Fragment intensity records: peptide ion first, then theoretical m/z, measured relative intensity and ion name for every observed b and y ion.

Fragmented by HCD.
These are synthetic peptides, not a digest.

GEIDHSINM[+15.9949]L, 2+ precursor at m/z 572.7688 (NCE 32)
132.102 13 y1+
187.071 44 b2+
279.137 31 y2+
300.155 5 b3+
376.682 2 b7++
393.180 15 y3+
415.182 4 b4+
433.704 14 b8++
506.264 2 y4+
507.221 21 b9++
552.241 24 b5+
639.273 42 b6+
730.355 2 y6+
752.357 35 b7+
845.382 8 y7+
866.400 100 b8+
958.466 10 y8+
1013.436 22 b9+

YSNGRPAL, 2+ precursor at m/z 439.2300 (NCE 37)
132.102 15 y1+
203.139 5 y2+
251.103 6 b2+
300.192 37 y3+
513.314 20 y5+
627.357 60 y6+
714.389 100 y7+

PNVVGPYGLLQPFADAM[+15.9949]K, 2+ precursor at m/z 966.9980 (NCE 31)
147.113 6 y1+
212.103 69 b2+
294.148 6 y2+
311.171 100 b3+
365.185 9 y3+
410.240 26 b4+
467.261 12 b5+
480.212 7 y4+
551.249 6 y5+
727.377 4 b7+
733.871 5 y13++
762.382 5 y14++
795.371 47 y7+
897.483 5 b9+
923.429 8 y8+
1010.567 5 b10+
1036.513 10 y9+
1138.625 10 b11+
1149.597 5 y10+
1206.619 9 y11+
1466.735 13 y13+
1523.756 24 y14+
1622.825 7 y15+

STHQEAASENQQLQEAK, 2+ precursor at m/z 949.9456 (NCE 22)
218.150 16 y2+
326.146 22 b3+
347.193 16 y3+
454.204 28 b4+
475.251 22 y4+
583.247 34 b5+
588.335 13 y5+
654.284 34 b6+
716.394 9 y6+
725.321 50 b7+
787.376 11 y14++
812.353 12 b8+
841.374 13 b15++
844.452 7 y7+
855.906 100 y15++
876.893 33 b16++
906.430 4 y16++
958.495 29 y8+
1087.538 21 y9+
1174.570 53 y10+
1183.497 11 b11+
1245.607 44 y11+
1311.556 11 b12+
1316.644 32 y12+
1424.640 20 b13+
1445.687 29 y13+
1552.699 15 b14+
1573.745 22 y14+
1681.741 10 b15+

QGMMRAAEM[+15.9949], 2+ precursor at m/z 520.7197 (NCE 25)
166.053 100 y1+
186.087 9 b2+
295.096 26 y2+
317.128 11 b3+
366.133 7 y3+
428.180 3 y7++
437.170 7 y4+
438.197 6 b8++
593.271 25 y5+
604.269 3 b5+
724.312 27 y6+
746.344 14 b7+
855.352 21 y7+
875.386 28 b8+
912.374 24 y8+

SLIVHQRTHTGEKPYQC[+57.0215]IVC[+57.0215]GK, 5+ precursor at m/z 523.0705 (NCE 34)
147.113 37 y1+
201.123 65 b2+
204.134 49 y2+
232.120 3 y4++
314.207 10 b3+
364.165 100 y3+
368.678 5 y6++
463.233 77 y4+
562.765 23 y9++
576.317 32 y5+
593.284 11 y15+++
626.812 5 y10++
645.317 12 y16+++
679.343 7 b17+++
680.360 10 b12++
688.003 36 y17+++
719.844 10 y12++
733.690 65 y18+++
736.348 40 y6+
766.713 16 y19+++
770.368 12 y13++
864.407 10 y7+
1027.470 7 y8+
1124.523 18 y9+

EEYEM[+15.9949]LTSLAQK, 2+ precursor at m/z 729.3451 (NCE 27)
147.113 26 y1+
259.092 52 b2+
275.171 26 y2+
346.208 54 y3+
380.732 1 y7++
422.156 13 b3+
454.250 10 y8++
459.293 22 y4+
518.771 10 y9++
546.325 63 y5+
551.198 9 b4+
600.302 49 y10++
647.372 100 y6+
664.824 2 y11++
698.234 6 b5+
760.456 67 y7+
811.318 5 b6+
907.492 50 y8+
912.366 3 b7+
999.398 1 b8+
1036.534 33 y9+
1112.482 1 b9+
1183.519 1 b10+
1199.598 23 y10+
1311.577 1 b11+
1328.640 1 y11+

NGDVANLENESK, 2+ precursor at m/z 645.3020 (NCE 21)
147.113 4 y1+
172.072 32 b2+
234.145 12 y2+
287.099 64 b3+
363.187 5 y3+
386.167 47 b4+
417.204 1 y7++
452.722 1 y8++
457.204 18 b5+
477.230 17 y4+
502.256 3 y9++
559.770 3 y10++
571.247 5 b6+
588.281 9 y11++
606.273 35 y5+
684.331 8 b7+
719.357 23 y6+
813.374 4 b8+
833.400 50 y7+
904.437 100 y8+
927.417 1 b9+
1003.505 32 y9+
1056.459 4 b10+
1118.532 10 y10+
1143.491 1 b11+
1175.554 2 y11+

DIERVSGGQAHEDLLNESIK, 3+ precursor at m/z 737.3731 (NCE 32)
147.113 100 y1+
229.118 16 b2+
260.197 19 y2+
347.229 26 y3+
471.736 12 b9++
507.254 11 b10++
514.262 26 b4+
575.784 39 b11++
590.314 13 y5+
599.309 47 y10++
613.330 16 b5+
634.828 16 y11++
640.305 54 b12++
697.818 99 b13++
700.362 20 b6+
703.398 14 y6+
754.360 76 b14++
757.384 15 b7+
810.902 47 b15++
814.405 29 b8+
867.924 49 b16++
931.509 40 y8+
932.445 42 b17++
942.464 31 b9+
975.961 25 b18++
991.500 16 y18++
1013.501 70 b10+
1060.552 46 y9+

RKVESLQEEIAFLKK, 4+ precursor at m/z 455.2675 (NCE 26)
143.105 1 b2++
147.113 5 y1+
194.650 1 y3++
257.161 2 b4++
268.184 9 y4++
275.208 11 y2+
281.168 2 b7+++
285.203 1 b2+
300.677 1 b5++
303.702 20 y5++
324.182 3 b8+++
357.219 10 b6++
360.244 12 y6++
367.196 5 b9+++
369.213 1 y9+++
384.272 2 b3+
388.292 15 y3+
404.891 1 b10+++
406.908 1 y10+++
421.248 21 b7++
424.766 2 y7++
428.570 1 b11+++
435.919 1 y11+++
485.769 50 b8++
489.287 3 y8++
513.314 4 b4+
535.360 39 y4+
550.291 100 b9++
553.316 4 y9++
600.346 1 b5+
606.397 58 y5+
606.833 17 b10++
609.858 2 y10++
642.351 8 b11++
653.374 2 y11++
713.430 3 b6+
715.886 1 b12++
717.896 1 y12++
719.481 13 y6+
772.428 1 b13++
841.489 1 b7+
848.524 2 y7+
970.532 1 b8+
977.567 1 y8+
1099.574 1 b9+

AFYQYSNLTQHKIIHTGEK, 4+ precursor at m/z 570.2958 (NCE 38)
147.113 77 y1+
219.113 74 b2+
333.177 48 y3+
434.225 100 y4+
531.806 23 y9++
571.283 80 y5+
646.359 56 y11++
684.367 64 y6+
702.902 16 y12++
736.380 17 y18+++
759.923 35 y13++
797.452 59 y7+
803.439 78 y14++
884.971 50 y15++
925.547 51 y8+
1062.605 46 y9+

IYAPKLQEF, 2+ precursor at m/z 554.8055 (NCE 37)
166.086 61 y1+
277.155 100 b2+
295.129 4 y2+
348.192 7 b3+
381.213 11 y6++
423.187 11 y3+
536.271 8 y4+
573.340 18 b5+
664.366 23 y5+
686.424 4 b6+
761.419 98 y6+
832.456 48 y7+
995.520 8 y8+

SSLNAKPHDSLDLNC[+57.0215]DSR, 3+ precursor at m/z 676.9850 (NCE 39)
175.071 29 b2+
175.119 68 y1+
262.151 100 y2+
519.254 9 b10++
537.209 12 y4+
651.252 25 y5+
666.286 24 y11++
714.812 12 y12++
764.336 62 y6+
879.362 39 y7+
992.447 13 y8+
1079.479 36 y9+
1194.505 35 y10+
1428.617 24 y12+

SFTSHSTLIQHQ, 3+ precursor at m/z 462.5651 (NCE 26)
147.076 9 y1+
235.108 20 b2+
263.143 4 y4++
284.135 20 y2+
319.685 1 y5++
324.143 1 b6++
336.155 2 b3+
374.667 1 b7++
412.194 10 y3+
482.254 27 y8++
525.278 18 y4+
525.770 12 y9++
560.246 1 b5+
576.294 100 y10++
638.362 10 y5+
647.278 1 b6+
649.828 12 y11++
739.410 7 y6+
748.326 4 b7+
826.442 14 y7+
861.410 4 b8+
963.501 2 y8+
974.494 1 b9+
1102.553 1 b10+